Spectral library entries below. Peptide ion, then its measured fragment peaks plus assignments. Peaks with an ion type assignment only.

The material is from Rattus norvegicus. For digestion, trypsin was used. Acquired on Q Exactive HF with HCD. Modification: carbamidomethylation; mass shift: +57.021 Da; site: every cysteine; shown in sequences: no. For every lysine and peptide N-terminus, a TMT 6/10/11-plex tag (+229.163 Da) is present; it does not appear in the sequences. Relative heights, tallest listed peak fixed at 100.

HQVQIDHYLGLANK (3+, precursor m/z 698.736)
BEGIN PEAKS
230.171 [100%] tag ion
110.072 [95%] H immonium
544.297 [95%] b7(2+)
731.463 [84%] y5
376.276 [72%] y1
844.549 [65%] y6
561.360 [42%] y3
625.830 [35%] b8(2+)
490.317 [30%] y2
1007.612 [17%] y7
722.414 [16%] b4
674.443 [16%] y4
682.378 [16%] b9(2+)
677.883 [15%] y10-H2O(2+)
710.876 [14%] b10(2+)
END PEAKS
Reliability: 99%

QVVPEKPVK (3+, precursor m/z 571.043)
BEGIN PEAKS
230.171 [100%] tag ion
578.379 [68%] y6(2+)
376.276 [60%] y1
556.370 [45%] b3
457.298 [35%] b2
358.229 [30%] b1
465.332 [25%] y4(2+)
677.448 [22%] y8(2+)
627.917 [22%] y7(2+)
1155.756 [14%] y6
782.467 [11%] b5
330.235 [8%] a1
END PEAKS
Reliability: 98%

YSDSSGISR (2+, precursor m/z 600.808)
BEGIN PEAKS
175.119 [100%] y1
230.171 [90%] tag ion
606.320 [31%] y6
595.295 [20%] b3
826.375 [18%] b6
112.088 [14%] R-NH3 immonium
158.093 [11%] y1-NH3
245.124 [11%] y2-NH3
1026.496 [11%] b8
939.466 [9%] b7
808.380 [8%] y8
END PEAKS
Reliability: 95%

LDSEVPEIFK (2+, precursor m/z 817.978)
BEGIN PEAKS
230.171 [100%] tag ion
862.525 [73%] y5
376.276 [68%] y1
773.425 [63%] b5
674.357 [56%] b4
458.282 [42%] b2
523.345 [24%] y2
343.255 [23%] b1
808.968 [18%] parent-H2O(2+)
120.081 [17%] F immonium
1177.669 [15%] y8
636.435 [15%] y3
999.516 [13%] b7
745.430 [13%] a5
961.592 [12%] y6
315.260 [12%] a1
1112.605 [10%] b8
1292.707 [10%] y9
646.362 [9%] a4
545.311 [7%] b3
END PEAKS
Reliability: 99%

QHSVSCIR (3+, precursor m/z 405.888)
BEGIN PEAKS
110.072 [100%] H immonium
175.119 [35%] y1
535.266 [20%] y4
358.226 [17%] b1
230.171 [14%] tag ion
158.093 [13%] y1-NH3
112.087 [13%] R-NH3 immonium
101.072 [12%] Q immonium
634.339 [8%] y5
721.362 [6%] y6
291.664 [6%] b3(2+)
564.310 [6%] b3-H2O
495.287 [6%] b2
282.659 [5%] b3-H2O(2+)
330.234 [5%] a1
END PEAKS
Reliability: 98%

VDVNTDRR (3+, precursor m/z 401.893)
BEGIN PEAKS
444.267 [100%] b2
175.119 [79%] y1
166.114 [66%] y2(2+)
380.707 [37%] y6(2+)
112.087 [26%] R-NH3 immonium
230.170 [22%] tag ion
543.334 [19%] b3
158.093 [16%] y1-NH3
331.222 [15%] y2
873.451 [13%] b6
329.240 [13%] b1
429.219 [10%] y3-NH3
314.196 [9%] y2-NH3
657.379 [9%] b4
301.243 [7%] a1
644.314 [6%] y5-NH3
515.278 [6%] b7(2+)
372.200 [5%] y6-NH3(2+)
530.263 [4%] y4-NH3
231.171 [4%] tag ion 13C
END PEAKS
Reliability: 98%